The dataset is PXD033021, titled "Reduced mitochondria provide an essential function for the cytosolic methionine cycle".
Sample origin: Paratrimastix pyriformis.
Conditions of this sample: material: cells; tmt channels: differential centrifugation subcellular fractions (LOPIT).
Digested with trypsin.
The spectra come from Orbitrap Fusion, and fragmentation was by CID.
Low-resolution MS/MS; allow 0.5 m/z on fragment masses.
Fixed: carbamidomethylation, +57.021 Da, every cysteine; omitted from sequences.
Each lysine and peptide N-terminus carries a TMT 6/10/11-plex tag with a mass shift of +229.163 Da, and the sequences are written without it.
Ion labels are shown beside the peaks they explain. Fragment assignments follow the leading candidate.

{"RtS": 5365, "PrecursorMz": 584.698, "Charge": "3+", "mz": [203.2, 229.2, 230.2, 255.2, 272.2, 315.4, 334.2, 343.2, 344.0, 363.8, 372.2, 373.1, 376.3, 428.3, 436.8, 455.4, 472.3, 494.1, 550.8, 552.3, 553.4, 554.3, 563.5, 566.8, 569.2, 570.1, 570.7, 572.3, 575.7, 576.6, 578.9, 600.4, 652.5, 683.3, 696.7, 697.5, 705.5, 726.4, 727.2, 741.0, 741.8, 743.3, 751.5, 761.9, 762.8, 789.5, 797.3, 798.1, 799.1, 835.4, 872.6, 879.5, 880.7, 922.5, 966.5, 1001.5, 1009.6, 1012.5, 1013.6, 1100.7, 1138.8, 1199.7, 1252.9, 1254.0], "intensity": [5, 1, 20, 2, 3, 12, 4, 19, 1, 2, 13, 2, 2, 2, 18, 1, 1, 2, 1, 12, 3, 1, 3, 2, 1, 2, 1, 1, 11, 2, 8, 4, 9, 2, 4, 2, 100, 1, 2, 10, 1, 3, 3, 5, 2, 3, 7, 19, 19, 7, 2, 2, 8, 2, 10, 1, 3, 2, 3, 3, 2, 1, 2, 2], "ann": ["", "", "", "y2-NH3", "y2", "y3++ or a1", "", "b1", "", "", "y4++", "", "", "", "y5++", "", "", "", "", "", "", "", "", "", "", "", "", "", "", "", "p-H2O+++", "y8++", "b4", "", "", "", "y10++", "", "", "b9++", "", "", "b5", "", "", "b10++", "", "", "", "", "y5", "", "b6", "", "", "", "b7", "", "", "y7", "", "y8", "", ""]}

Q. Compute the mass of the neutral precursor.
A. The neutral mass is 1751.072 Da, from (m/z − 1.00728) × 3.

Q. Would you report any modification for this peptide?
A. Modifications to report: none.

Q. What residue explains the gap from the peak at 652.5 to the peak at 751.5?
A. It works out to 99.0, which fits valine (V) (residue mass 99.1).

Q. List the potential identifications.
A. IPIVVEENKPR
Estimated confidence: 0.99

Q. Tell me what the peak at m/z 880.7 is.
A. The peak at m/z 880.7 belongs to b6, i.e. the first 6 residues (IPIVVE), charge 1+.

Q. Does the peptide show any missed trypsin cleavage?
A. The peptide contains none.

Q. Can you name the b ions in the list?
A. b1, b4, b5, b6, b7, b9 and b10.

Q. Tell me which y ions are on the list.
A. y2, y4, y5, y7, y8 and y10.